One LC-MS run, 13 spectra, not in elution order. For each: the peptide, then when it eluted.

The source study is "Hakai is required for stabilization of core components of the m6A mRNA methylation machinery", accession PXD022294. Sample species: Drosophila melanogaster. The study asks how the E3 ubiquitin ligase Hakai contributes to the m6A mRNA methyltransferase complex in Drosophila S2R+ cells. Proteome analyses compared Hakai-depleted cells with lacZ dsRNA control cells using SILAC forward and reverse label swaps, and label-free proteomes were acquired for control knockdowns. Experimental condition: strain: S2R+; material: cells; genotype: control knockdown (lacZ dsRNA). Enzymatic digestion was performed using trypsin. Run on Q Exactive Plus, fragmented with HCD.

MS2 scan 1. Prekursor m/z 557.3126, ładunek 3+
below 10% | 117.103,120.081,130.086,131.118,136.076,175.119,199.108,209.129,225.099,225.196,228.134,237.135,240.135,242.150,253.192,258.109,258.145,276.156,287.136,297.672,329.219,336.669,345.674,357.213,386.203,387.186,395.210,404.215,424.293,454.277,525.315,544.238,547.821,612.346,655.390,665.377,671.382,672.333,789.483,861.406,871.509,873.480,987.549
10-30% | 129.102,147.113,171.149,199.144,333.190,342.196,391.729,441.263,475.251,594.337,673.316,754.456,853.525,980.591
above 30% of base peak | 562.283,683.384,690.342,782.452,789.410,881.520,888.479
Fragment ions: 147.11 (y1), 276.16 (y2), 404.22 (y3), 475.25 (y4), 562.28 (y5), 690.34 (y6), 345.67 (y6²⁺), 789.41 (y7), 395.21 (y7²⁺), 888.48 (y8), 987.55 (y9), 454.28 (b4), 525.32 (b5), 612.35 (b6), 683.38 (b7), 342.20 (b7²⁺), 782.45 (b8), 391.73 (b8²⁺), 881.52 (b9), 441.26 (b9²⁺), 980.59 (b10), 129.10 (y1-H2O), 130.09 (y1-NH3), 258.15 (y2-H2O), 386.20 (y3-H2O), 387.19 (y3-NH3), 672.33 (y6-H2O), 673.32 (y6-NH3), 336.67 (y6-H2O²⁺), 237.14 (b2-NH3), 594.34 (b6-H2O), 297.67 (b6-H2O²⁺), 665.38 (b7-H2O), 333.19 (b7-H2O²⁺), 655.39 (a7), 754.46 (a8), 853.53 (a9), 171.15 (int VV-CO), 199.11 (int PT), 199.14 (int VV), 228.13 (int VQ), 258.11 (int QE), 287.14 (int QSA), 357.21 (int SAVV)
Proposed peptide: RPTVASAVVVQSAQEK
Confidence: almost certain, 99%
tR = 76.3 min

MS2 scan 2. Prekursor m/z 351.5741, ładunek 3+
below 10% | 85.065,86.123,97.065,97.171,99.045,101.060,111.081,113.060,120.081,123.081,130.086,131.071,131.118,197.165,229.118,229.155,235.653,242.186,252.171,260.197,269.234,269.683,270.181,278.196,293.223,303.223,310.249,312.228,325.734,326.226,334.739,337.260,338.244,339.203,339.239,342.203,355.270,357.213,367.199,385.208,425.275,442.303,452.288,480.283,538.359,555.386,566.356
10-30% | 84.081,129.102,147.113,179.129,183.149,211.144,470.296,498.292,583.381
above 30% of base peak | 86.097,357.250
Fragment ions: 147.11 (y1), 260.20 (y2), 357.25 (y3), 179.13 (y3²⁺), 242.19 (b2), 355.27 (b3), 470.30 (b4), 235.65 (b4²⁺), 583.38 (b5), 129.10 (y1-H2O), 130.09 (y1-NH3), 339.24 (y3-H2O), 337.26 (b3-H2O), 338.24 (b3-NH3), 452.29 (b4-H2O), 566.36 (b5-NH3), 442.30 (a4), 555.39 (a5), 183.15 (int LP-CO), 211.14 (int LP), 229.12 (int LD), 342.20 (int LDL), 357.21 (int KLD), 84.08 (immonium K-NH3), 86.10 (immonium L/I)
Proposed peptide: IKLDLLPIK
Confidence: almost certain, 99%
tR = 153.7 min

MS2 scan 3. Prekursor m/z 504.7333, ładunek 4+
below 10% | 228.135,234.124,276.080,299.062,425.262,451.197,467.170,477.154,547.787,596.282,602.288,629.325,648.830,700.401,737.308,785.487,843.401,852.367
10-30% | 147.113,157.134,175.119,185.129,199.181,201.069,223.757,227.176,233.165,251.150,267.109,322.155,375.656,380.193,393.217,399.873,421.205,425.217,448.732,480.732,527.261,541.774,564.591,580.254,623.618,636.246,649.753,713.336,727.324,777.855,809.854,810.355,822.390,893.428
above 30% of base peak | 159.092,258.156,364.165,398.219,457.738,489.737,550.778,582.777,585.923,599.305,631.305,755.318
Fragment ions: 175.12 (y1), 322.16 (y2), 451.20 (y3), 425.22 (y6²⁺), 489.74 (y7²⁺), 582.78 (y8²⁺), 631.31 (y9²⁺), 421.21 (y9³⁺), 809.85 (y11²⁺), 585.92 (y12³⁺), 623.62 (y13³⁺), 398.22 (b3), 527.26 (b4), 755.32 (b5), 852.37 (b6), 258.16 (y2-CH4SO), 629.33 (y5-CH4SO), 393.22 (y6-CH4SO²⁺), 457.74 (y7-CH4SO²⁺), 480.73 (y7-H2O²⁺), 550.78 (y8-CH4SO²⁺), 599.31 (y9-CH4SO²⁺), 777.86 (y11-CH4SO²⁺), 737.31 (b5-H2O), 233.17 (a2), 727.32 (a5), 251.15 (int LH), 267.11 (int HE), 380.19 (int LHE), 159.09 (immonium W), 810.36 (y11²⁺ 13C)
Proposed peptide: FLHEC[Nethylmaleimide]PWERLEEM[Oxidation]R
Confidence: almost certain, 99%
tR = 145.7 min

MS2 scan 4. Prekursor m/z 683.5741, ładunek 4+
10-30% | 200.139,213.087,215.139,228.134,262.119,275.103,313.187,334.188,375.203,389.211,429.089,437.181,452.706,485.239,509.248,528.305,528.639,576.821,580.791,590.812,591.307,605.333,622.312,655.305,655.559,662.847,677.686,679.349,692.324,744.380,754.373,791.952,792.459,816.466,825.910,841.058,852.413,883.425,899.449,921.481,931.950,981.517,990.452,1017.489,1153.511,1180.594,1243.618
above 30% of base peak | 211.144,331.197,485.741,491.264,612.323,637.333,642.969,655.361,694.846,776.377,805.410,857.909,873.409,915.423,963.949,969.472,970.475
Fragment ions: 437.18 (y3), 580.79 (y9²⁺), 637.33 (y10²⁺), 694.85 (y11²⁺), 776.38 (y12²⁺), 857.91 (y13²⁺), 915.42 (y14²⁺), 963.95 (y15²⁺), 642.97 (y15³⁺), 1153.51 (y18²⁺), 841.06 (y20³⁺), 873.41 (y21³⁺), 655.31 (y21⁴⁺), 211.14 (b2), 805.41 (b7), 1017.49 (b9), 509.25 (b9²⁺), 605.33 (y10-CH4SO²⁺), 662.85 (y11-CH4SO²⁺), 744.38 (y12-CH4SO²⁺), 825.91 (y13-CH4SO²⁺), 883.43 (y14-CH4SO²⁺), 931.95 (y15-CH4SO²⁺), 213.09 (int PD), 313.19 (int PSK), 692.32 (int PSKSEY), 655.56 (y21⁴⁺ 13C)
Proposed peptide: LPSKSEYPDYYDIIREPIDM[Oxidation]DR
Confidence: highly likely, 90%
tR = 160.0 min

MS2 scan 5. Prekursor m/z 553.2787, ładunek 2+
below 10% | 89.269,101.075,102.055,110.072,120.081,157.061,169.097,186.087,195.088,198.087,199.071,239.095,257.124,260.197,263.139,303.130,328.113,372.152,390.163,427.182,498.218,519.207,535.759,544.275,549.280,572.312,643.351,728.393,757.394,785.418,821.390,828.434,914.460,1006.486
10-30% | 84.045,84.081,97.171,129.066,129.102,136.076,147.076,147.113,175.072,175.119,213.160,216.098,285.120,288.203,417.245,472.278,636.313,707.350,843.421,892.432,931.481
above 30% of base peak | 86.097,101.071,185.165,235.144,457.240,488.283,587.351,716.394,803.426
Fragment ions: 175.12 (y1), 288.20 (y2), 417.25 (y3), 488.28 (y4), 587.35 (y5), 716.39 (y6), 803.43 (y7), 931.48 (y8), 175.07 (b2), 303.13 (b3), 390.16 (b4), 519.21 (b5), 785.42 (y7-H2O), 914.46 (y8-NH3), 457.24 (y8-H2O²⁺), 157.06 (b2-H2O), 285.12 (b3-H2O), 372.15 (b4-H2O), 147.08 (a2), 544.28 (precursor-H2O²⁺), 198.09 (int SQ-H2O), 216.10 (int SQ), 84.05 (immonium E-H2O), 86.10 (immonium L/I), 101.07 (immonium Q), 102.06 (immonium E)
Proposed peptide: SSQSEVAELR
Confidence: almost certain, 99%
Probable second peptide in the scan: VYDQQPDLK (2+, m/z 553.28): 147.11 (y1), 260.20 (y2), 263.14 (b2), 472.28 (y4), 728.39 (y6), 843.42 (y7), 1006.49 (y8)
tR = 58.8 min

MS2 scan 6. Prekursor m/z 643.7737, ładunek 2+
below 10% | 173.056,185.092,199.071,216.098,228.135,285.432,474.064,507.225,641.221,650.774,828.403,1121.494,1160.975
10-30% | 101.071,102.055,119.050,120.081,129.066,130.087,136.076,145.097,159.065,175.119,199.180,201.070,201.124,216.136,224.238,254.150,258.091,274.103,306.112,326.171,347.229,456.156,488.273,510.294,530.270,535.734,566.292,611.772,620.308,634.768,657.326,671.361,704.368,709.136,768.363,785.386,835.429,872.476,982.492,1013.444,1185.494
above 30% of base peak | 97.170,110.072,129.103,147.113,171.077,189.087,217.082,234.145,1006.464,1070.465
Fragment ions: 147.11 (y1), 234.15 (y2), 347.23 (y3), 510.29 (y4), 657.33 (y5), 785.39 (y6), 1013.44 (y7), 507.23 (y7²⁺), 1070.47 (y8), 535.73 (y8²⁺), 1185.49 (y9), 217.08 (b2), 274.10 (b3), 129.10 (y1-H2O), 130.09 (y1-NH3), 216.14 (y2-H2O), 768.36 (y6-NH3), 1006.46 (y8-CH4SO), 1121.49 (y9-CH4SO), 199.07 (b2-H2O), 189.09 (a2), 611.77 (precursor-CH4SO²⁺), 634.77 (precursor-H2O²⁺), 173.06 (int DG), 201.12 (int LS), 101.07 (immonium Q), 136.08 (immonium Y)
Proposed peptide: TDGC[Nethylmaleimide]QM[Oxidation]YLSK
Confidence: almost certain, 99%
tR = 84.9 min

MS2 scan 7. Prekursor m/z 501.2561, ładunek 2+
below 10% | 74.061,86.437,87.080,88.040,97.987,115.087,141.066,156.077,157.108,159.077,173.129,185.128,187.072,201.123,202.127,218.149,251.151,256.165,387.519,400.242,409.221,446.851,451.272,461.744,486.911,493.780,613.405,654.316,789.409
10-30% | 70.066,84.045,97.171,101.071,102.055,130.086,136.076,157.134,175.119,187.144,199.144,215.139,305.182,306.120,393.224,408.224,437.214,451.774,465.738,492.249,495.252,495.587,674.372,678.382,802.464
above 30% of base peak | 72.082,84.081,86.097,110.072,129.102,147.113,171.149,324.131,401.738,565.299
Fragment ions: 147.11 (y1), 218.15 (y2), 305.18 (y3), 565.30 (y5), 678.38 (y6), 408.22 (y7²⁺), 465.74 (y8²⁺), 187.07 (b2), 324.13 (b3), 437.21 (b4), 129.10 (y1-H2O), 130.09 (y1-NH3), 201.12 (y2-NH3), 306.12 (b3-H2O), 159.08 (a2), 409.22 (a4), 492.25 (precursor-H2O²⁺), 70.07 (immonium P), 84.08 (immonium K-NH3), 86.10 (immonium L/I), 88.04 (immonium D), 110.07 (immonium H), 136.08 (immonium Y)
Proposed peptide: ADHLPYSAK
Confidence: almost certain, 99%
tR = 45.6 min

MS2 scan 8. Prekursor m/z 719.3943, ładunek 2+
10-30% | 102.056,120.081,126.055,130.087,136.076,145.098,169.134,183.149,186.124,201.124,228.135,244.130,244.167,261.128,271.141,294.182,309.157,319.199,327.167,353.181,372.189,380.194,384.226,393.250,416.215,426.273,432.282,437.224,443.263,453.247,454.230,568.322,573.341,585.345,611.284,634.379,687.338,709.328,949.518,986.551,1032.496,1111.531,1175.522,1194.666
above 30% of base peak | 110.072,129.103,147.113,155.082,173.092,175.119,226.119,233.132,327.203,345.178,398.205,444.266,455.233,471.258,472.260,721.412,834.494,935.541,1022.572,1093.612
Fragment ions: 147.11 (y1), 319.20 (y3), 432.28 (y4), 634.38 (y6), 721.41 (y7), 834.49 (y8), 935.54 (y9), 1022.57 (y10), 1093.61 (y11), 1194.67 (y12), 173.09 (b2), 244.13 (b3), 345.18 (b4), 416.22 (b5), 129.10 (y1-H2O), 130.09 (y1-NH3), 201.12 (y2-NH3), 155.08 (b2-H2O), 226.12 (b3-H2O), 327.17 (b4-H2O), 398.21 (b5-H2O), 145.10 (a2)
Proposed peptide: ATATASTLSTTITAK
Confidence: almost certain, 99%
tR = 91.8 min

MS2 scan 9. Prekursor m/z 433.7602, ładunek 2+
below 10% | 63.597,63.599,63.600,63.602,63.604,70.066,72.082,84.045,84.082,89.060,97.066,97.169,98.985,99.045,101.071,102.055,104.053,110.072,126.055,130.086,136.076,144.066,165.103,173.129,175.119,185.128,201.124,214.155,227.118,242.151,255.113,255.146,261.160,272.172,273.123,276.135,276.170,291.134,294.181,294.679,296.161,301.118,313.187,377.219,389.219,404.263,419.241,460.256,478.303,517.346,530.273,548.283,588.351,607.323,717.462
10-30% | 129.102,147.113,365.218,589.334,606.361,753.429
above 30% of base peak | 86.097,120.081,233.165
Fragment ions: 147.11 (y1), 294.18 (y2), 365.22 (y3), 478.30 (y4), 606.36 (y5), 753.43 (y6), 377.22 (y6²⁺), 261.16 (b2), 389.22 (b3), 129.10 (y1-H2O), 130.09 (y1-NH3), 276.17 (y2-H2O), 589.33 (y5-NH3), 233.17 (a2), 185.13 (int IA), 214.16 (int QI-CO), 242.15 (int QI), 276.14 (int FQ), 313.19 (int QIA), 460.26 (int FQIA), 84.05 (immonium Q-NH3), 84.08 (immonium K-NH3), 86.10 (immonium L/I), 101.07 (immonium Q), 120.08 (immonium F)
Proposed peptide: LFQIAFK
Confidence: almost certain, 99%
tR = 145.9 min

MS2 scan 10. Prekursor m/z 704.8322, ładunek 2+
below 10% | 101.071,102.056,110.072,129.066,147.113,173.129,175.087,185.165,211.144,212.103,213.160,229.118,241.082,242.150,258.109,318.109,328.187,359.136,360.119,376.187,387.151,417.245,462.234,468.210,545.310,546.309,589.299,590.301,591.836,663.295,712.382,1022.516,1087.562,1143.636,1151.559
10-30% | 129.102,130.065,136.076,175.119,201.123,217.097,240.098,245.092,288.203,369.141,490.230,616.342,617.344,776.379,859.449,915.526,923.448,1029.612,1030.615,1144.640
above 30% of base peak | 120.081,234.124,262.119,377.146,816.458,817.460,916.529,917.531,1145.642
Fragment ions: 175.12 (y1), 288.20 (y2), 663.30 (y4), 776.38 (y5), 923.45 (y6), 1022.52 (y7), 1151.56 (y8), 258.11 (b2), 387.15 (b3), 712.38 (y5-CH4SO), 859.45 (y6-CH4SO), 1087.56 (y8-CH4SO), 240.10 (b2-H2O), 241.08 (b2-NH3), 369.14 (b3-H2O), 468.21 (b4-H2O), 102.06 (a1), 101.07 (immonium Q), 120.08 (immonium F)
Proposed peptide: EQEVFLC[Nethylmaleimide]M[Oxidation]LR
Confidence: almost certain, 99%
tR = 168.1 min

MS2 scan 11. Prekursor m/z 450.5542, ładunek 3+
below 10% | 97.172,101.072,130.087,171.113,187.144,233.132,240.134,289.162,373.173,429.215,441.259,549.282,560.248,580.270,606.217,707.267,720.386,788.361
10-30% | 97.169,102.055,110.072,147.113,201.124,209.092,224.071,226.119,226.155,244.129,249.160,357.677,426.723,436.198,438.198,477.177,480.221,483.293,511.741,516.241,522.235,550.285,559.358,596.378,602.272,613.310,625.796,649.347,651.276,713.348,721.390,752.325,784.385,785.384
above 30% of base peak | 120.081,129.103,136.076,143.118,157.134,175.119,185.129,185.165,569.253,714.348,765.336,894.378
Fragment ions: 175.12 (y1), 602.27 (y4), 765.34 (y5), 894.38 (y6), 511.74 (y7²⁺), 569.25 (y8²⁺), 625.80 (y9²⁺), 560.25 (y8-H2O²⁺), 185.17 (a2), 373.17 (int DKE), 101.07 (immonium Q), 102.06 (immonium E), 136.08 (immonium Y)
Proposed peptide: VIDKEYC[Nethylmaleimide]QAR
Confidence: almost certain, 99%
tR = 63.6 min

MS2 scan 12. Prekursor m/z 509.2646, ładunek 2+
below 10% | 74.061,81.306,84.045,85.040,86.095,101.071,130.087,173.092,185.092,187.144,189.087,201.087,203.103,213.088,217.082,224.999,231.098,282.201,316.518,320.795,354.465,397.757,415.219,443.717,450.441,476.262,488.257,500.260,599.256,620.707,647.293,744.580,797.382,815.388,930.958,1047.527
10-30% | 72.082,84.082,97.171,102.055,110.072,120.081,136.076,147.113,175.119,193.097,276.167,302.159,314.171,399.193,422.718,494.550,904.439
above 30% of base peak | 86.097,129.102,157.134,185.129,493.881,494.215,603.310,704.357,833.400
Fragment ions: 175.12 (y1), 276.17 (y2), 603.31 (y5), 302.16 (y5²⁺), 704.36 (y6), 833.40 (y7), 904.44 (y8), 185.13 (b2), 314.17 (b3), 415.22 (b4), 815.39 (y7-H2O), 443.72 (y8-H2O²⁺), 157.13 (a2), 500.26 (precursor-H2O²⁺), 173.09 (int AE-CO), 201.09 (int AE), 203.10 (int ET-CO), 213.09 (int ET-H2O), 231.10 (int ET), 74.06 (immonium T), 84.05 (immonium E-H2O), 86.10 (immonium L/I), 102.06 (immonium E)
Proposed peptide: LAETPTETR
Confidence: almost certain, 99%
tR = 36.6 min

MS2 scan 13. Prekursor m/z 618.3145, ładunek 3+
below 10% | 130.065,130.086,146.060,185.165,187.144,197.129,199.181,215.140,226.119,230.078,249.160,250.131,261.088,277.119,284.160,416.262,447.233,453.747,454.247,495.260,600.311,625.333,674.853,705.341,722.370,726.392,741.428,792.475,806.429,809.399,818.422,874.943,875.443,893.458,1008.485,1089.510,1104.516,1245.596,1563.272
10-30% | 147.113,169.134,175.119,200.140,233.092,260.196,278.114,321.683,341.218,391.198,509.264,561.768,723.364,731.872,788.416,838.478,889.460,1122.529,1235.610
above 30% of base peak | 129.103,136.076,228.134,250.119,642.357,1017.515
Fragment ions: 147.11 (y1), 260.20 (y2), 806.43 (y7), 893.46 (y8), 447.23 (y8²⁺), 1008.49 (y9), 1122.53 (y10), 561.77 (y10²⁺), 1235.61 (y11), 674.85 (y12²⁺), 731.87 (y13²⁺), 788.42 (y14²⁺), 278.11 (b2), 391.20 (b3), 129.10 (y1-H2O), 130.09 (y1-NH3), 875.44 (y8-H2O), 1104.52 (y10-H2O), 723.36 (y13-NH3²⁺), 261.09 (b2-NH3), 600.31 (b5-H2O), 250.12 (a2), 200.14 (int LN-CO), 228.13 (int LN), 230.08 (int ND), 341.22 (int LNI), 136.08 (immonium Y)
Proposed peptide: NYLNILNDSSSKDELK
Confidence: almost certain, 99%
Probable second peptide in the scan: YQYHILAQPVPEIQR (3+, m/z 619.00): 175.12 (y1), 416.26 (y3), 642.36 (y5), 741.43 (y6), 818.42 (b6), 838.48 (y7), 889.46 (b7), 1017.52 (b8)
tR = 134.0 min